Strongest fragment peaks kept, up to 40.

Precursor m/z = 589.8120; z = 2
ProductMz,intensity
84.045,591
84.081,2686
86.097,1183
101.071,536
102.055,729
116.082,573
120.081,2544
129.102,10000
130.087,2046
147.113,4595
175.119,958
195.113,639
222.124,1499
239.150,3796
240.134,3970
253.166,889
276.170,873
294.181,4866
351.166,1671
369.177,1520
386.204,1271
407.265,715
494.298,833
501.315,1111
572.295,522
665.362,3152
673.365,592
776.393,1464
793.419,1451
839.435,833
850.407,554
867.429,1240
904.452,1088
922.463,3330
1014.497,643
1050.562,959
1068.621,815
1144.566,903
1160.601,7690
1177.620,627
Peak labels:
* 147.11 = y1 +K
* 294.18 = y2 +F
* 407.27 = y3 +L
* 494.30 = y4 +S
* 665.36 = y6 +GN
* 793.42 = y7 +Q
* 922.46 = y8 +E
* 1050.56 = y9 +K
* 386.20 = b3 +QKE
* 129.10 = y1-H2O
* 130.09 = y1-NH3
* 276.17 = y2-H2O
* 776.39 = y7-NH3
* 904.45 = y8-H2O
* 239.15 = b2-H2O
* 240.13 = b2-NH3
* 369.18 = b3-NH3
* 867.43 = b8-H2O
* 1014.50 = b9-H2O
* 101.07 = a1
* 84.05 = immonium E-H2O
* 84.08 = immonium K-NH3
* 86.10 = immonium L/I
* 102.06 = immonium E
* 120.08 = immonium F
Match: QKEQGNSLFK 99%
Molecular formula: C51H83N15O17
Calculated mass: 1177.6091 Da
Precursor error: +0.3 ppm
Bond coverage: 8 of 9
Source protein: TPR repeat-containing protein associated with Hsp90 (TAH1, P25638)
Species: Saccharomyces cerevisiae
Measured neutral mass: 1177.609 Da

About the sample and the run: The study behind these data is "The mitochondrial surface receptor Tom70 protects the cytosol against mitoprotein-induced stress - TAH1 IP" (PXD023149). Sample origin: Saccharomyces cerevisiae. Recorded for this sample: material: cell lysate; extract: GFP-Trap immunoprecipitate. The digest was prepared with trypsin. The measurements were made on Q Exactive HF. These are deconvoluted peaks, so an ion of higher charge, the precursor included, can appear at its 1+ m/z.